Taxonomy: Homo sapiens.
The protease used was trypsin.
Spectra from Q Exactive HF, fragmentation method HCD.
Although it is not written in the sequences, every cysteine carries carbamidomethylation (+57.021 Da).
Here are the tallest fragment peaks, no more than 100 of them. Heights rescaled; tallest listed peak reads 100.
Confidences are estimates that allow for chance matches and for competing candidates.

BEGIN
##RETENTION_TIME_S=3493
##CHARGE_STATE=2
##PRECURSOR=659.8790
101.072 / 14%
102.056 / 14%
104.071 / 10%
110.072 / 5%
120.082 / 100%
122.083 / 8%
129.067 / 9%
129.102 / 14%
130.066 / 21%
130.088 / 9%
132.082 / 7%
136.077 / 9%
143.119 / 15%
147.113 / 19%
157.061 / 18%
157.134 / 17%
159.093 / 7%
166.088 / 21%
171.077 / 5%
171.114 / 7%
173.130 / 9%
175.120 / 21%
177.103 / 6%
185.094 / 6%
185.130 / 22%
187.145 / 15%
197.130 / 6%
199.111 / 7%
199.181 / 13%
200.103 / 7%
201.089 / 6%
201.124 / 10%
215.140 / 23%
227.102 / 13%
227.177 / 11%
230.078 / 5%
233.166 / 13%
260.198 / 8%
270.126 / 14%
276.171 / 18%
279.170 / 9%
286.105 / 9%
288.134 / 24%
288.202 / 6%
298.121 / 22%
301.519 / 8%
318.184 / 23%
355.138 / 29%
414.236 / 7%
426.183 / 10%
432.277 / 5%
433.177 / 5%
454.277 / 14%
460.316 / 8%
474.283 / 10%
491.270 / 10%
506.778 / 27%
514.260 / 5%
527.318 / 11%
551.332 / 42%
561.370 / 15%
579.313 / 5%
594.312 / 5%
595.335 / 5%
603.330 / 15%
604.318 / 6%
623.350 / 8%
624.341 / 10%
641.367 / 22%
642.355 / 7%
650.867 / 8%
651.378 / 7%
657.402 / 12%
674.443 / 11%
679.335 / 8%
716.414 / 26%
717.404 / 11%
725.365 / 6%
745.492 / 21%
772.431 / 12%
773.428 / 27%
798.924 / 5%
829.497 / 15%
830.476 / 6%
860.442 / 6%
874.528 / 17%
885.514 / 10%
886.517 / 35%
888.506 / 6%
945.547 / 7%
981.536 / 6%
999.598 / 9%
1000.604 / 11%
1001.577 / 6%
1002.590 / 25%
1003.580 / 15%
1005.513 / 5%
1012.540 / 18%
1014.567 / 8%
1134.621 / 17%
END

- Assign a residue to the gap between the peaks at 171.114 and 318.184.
  Here the gap is 147.070, a match for phenylalanine (F) with its residue mass of 147.068.

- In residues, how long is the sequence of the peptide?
  Peptide length = 10 residues.

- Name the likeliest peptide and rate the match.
  GIFREIWKNR (secure, 98%)

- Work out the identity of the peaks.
  175.12	y1
1001.58	y7
171.11	b2
318.18	b3
474.28	b4
603.33	b5
716.41	b6
414.24	y6-H2O 2+
143.12	a2
650.87	precursor-H2O 2+
102.06	immonium E
120.08	immonium F
159.09	immonium W

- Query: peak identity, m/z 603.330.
  The peak at m/z 603.330 belongs to b5, i.e. the first 5 residues (GIFRE), charge 1+.